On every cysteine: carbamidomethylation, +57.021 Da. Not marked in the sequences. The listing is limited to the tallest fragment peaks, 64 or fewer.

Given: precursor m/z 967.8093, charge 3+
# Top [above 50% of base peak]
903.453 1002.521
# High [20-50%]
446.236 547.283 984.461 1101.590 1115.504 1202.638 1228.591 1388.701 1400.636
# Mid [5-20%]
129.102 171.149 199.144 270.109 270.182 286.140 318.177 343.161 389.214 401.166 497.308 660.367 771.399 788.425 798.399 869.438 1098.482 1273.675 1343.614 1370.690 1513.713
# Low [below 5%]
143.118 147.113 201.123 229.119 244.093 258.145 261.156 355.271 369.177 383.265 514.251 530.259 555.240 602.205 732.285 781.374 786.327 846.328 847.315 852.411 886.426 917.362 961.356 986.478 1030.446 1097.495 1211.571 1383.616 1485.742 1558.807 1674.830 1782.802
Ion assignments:
| m/z | ion |
|---|---|
| 147.113 | y1 +K |
| 261.156 | y2 +N |
| 318.177 | y3 +G |
| 389.214 | y4 +A |
| 446.236 | y5 +G |
| 547.283 | y6 +T |
| 660.367 | y7 +I |
| 788.425 | y8 +Q |
| 903.453 | y9 +D |
| 1002.521 | y10 +V |
| 1101.590 | y11 +V |
| 1202.638 | y12 +T |
| 1273.675 | y13 +A |
| 1388.701 | y14 +D |
| 1558.807 | y16 +GI |
| 199.144 | b2 +VV |
| 270.182 | b3 +A |
| 383.265 | b4 +L |
| 497.308 | b5 +N |
| 798.399 | b8 +N[Deamidated]GE |
| 869.438 | b9 +A |
| 984.461 | b10 +D |
| 1115.504 | b11 +M |
| 1228.591 | b12 +I |
| 1343.614 | b13 +D |
| 1400.636 | b14 +G |
| 1513.713 | b15 +I |
| 129.102 | y1-H2O |
| 530.259 | y6-NH3 |
| 771.399 | y8-NH3 |
| 886.426 | y9-NH3 |
| 1370.690 | y14-H2O |
| 781.374 | b8-NH3 |
| 852.411 | b9-NH3 |
| 1097.495 | b11-H2O |
| 1098.482 | b11-NH3 |
| 1211.571 | b12-NH3 |
| 1383.616 | b14-NH3 |
| 171.149 | a2 |
| 355.271 | a4 |
| 201.123 | int(TV) |
| 229.119 | int(ID) |
| 244.093 | int(DQ) |
| 286.140 | int(IDG) |
| 343.161 | int(LNN[Deamidated]) |
| 401.166 | int(DGID) |
Suggested sequence: VVALNN[Deamidated]GEADMIDGIDATVVDQITGAGNK
How sure: fairly high, 95%
Modified residues: deamidation on N6
Formula: C121H201N33O47S
Monoisotopic mass: 2900.4073 Da
Error: -0.4 ppm
Intensity explained: 92%
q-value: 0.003
Order taken from the database: N6-E8

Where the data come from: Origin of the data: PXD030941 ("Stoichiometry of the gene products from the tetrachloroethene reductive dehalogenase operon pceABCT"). Proteins were digested with trypsin. Instrument of acquisition: Orbitrap Exploris 480.